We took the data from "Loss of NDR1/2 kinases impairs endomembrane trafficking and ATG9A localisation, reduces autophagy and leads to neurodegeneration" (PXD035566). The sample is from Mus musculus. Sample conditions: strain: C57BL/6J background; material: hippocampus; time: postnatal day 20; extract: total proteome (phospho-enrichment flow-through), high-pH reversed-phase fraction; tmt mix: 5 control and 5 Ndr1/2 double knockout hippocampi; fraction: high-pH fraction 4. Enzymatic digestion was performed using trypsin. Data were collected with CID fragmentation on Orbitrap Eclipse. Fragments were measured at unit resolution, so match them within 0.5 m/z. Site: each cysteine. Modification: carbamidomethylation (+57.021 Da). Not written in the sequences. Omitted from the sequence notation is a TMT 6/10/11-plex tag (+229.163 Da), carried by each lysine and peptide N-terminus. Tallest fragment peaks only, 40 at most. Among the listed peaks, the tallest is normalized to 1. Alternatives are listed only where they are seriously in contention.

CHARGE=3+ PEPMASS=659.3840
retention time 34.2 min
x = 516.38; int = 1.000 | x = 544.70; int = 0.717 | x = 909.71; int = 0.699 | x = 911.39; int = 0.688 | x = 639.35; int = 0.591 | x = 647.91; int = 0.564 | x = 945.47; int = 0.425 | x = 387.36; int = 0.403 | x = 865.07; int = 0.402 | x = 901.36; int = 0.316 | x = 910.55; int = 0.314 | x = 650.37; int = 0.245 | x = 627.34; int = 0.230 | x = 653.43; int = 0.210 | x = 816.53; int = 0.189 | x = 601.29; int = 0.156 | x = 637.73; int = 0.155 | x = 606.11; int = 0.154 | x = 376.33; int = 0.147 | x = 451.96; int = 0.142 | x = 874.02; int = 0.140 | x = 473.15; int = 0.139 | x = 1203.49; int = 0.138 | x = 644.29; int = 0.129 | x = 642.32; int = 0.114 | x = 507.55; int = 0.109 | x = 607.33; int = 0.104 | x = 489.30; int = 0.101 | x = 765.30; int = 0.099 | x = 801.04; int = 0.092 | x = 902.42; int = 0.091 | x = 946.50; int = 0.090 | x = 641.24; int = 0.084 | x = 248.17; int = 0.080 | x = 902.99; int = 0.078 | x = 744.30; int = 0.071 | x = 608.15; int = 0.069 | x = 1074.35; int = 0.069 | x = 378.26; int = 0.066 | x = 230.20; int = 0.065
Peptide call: DKQDEEQRLK
Chance of being right: 0.99
Modified residues: only the fixed ones
Chemical formula: C76[13C]12H149N20[15N]3O27
Organism: Mus musculus
Observed mass: 1975.130 Da
Residues the ladder does not order: Q3-D4, Q7-R8
Peak assignments: 376.33 (y1) | 378.26 (y4-H2O 2+) | 387.36 (y4 2+) | 451.96 (y5 2+) | 473.15 (b4 2+) | 489.30 (y2) | 516.38 (y6 2+) | 544.70 (y9 3+) | 627.34 (y3-H2O) | 637.73 (y8 2+) | 653.43 (p-H2O 3+) | 744.30 (b8 2+) | 801.04 (b9 2+) | 816.53 (y9 2+) | 945.47 (b4) | 946.50 (b4 isotope) | 1074.35 (b5) | 1203.49 (b6)